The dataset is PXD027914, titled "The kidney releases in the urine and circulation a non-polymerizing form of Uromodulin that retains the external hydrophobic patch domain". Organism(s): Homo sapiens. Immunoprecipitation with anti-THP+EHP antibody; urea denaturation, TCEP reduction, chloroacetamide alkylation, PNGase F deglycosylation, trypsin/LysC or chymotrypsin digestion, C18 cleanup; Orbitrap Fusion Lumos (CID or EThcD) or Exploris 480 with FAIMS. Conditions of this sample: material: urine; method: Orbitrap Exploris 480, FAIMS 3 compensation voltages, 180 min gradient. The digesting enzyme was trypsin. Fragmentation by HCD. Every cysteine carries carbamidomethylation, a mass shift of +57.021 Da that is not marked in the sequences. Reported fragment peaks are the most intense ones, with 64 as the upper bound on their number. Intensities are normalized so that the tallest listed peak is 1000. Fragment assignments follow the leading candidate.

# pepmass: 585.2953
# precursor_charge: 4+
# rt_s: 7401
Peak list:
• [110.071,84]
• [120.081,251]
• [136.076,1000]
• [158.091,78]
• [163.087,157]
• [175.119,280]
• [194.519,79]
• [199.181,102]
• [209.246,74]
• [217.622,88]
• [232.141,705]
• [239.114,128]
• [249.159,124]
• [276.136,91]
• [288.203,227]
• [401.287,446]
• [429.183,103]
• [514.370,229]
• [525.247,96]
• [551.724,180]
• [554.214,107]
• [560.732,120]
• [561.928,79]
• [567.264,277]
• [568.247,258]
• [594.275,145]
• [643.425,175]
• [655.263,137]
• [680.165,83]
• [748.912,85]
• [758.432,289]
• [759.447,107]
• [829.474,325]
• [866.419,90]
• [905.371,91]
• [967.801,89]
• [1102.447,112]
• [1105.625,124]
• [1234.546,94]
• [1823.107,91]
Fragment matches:
y1 +R	175.119
y2 +I	288.203
y3 +I	401.287
y4 +I	514.370
y5 +E	643.425
y6 +D	758.432
y7 +A	829.474
y9 +YL	1105.625
b5	554.214
b6 +T	655.263
b8 +YS	905.371
b10²⁺ +NT	560.732
y1-NH3	158.091
b10-H2O	1102.447
b10-H2O²⁺	551.724
internal TH	239.114
imm(H)	110.071
imm(Y)	136.076
Proposed sequence: N[Deamidated]ETHATYSNTLYLADEIIIR (confidence 0.90)
Modified residues: deamidation on N1; Precursor error: +1.4 ppm; Stretches of unproven order: N1-A5, Y7-S8, N9-T10, Y12-L13